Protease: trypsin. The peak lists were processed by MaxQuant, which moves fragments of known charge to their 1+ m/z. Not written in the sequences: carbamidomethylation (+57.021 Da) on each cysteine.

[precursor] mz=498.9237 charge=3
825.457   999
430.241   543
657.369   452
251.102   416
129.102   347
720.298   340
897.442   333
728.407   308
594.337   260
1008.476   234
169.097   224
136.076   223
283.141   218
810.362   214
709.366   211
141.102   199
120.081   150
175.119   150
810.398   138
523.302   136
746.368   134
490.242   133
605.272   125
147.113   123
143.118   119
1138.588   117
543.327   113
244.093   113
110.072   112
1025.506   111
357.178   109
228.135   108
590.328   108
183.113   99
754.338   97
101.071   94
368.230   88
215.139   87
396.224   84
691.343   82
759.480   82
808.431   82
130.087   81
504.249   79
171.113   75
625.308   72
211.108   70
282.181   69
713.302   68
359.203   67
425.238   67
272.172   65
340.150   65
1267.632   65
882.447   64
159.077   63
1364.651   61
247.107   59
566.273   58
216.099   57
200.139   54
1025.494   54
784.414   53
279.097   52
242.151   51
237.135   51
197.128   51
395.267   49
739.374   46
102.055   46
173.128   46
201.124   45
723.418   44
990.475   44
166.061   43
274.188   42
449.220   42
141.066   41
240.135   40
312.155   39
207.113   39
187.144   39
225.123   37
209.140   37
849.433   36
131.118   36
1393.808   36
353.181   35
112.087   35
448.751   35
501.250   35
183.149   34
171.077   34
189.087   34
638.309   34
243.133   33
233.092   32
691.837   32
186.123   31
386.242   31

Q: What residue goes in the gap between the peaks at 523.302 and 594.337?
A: With a residue mass of 71.037, alanine (A) matches the gap of 71.035.

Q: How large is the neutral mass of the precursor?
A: The calculation (m/z − 1.00728) × 3 returns 1493.749 Da.

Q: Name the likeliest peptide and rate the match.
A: LNELQSTDAGYRK 99%

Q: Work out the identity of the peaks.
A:
| m/z | ion |
|---|---|
| 101.071 | Q immonium |
| 102.055 | E immonium |
| 112.087 | R-NH3 immonium |
| 129.102 | y1-H2O+ |
| 130.087 | y1-NH3+ |
| 136.076 | Y immonium |
| 147.113 | y1+ |
| 200.139 | a2+ |
| 211.108 | b2-NH3+ |
| 228.135 | b2+ |
| 244.093 | int. DAG |
| 340.150 | b3-NH3+ |
| 357.178 | b3+ |
| 449.220 | y8++ |
| 504.249 | y9-H2O++ |
| 523.302 | y4+ |
| 594.337 | y5+ |
| 625.308 | y11-H2O++ |
| 691.343 | y12++ |
| 709.366 | y6+ |
| 897.442 | y8+ |
| 1008.476 | y9-NH3+ |
| 1025.506 | y9+ |
| 1138.588 | y10+ |
| 1267.632 | y11+ |
| 1364.651 | y12-NH3+ |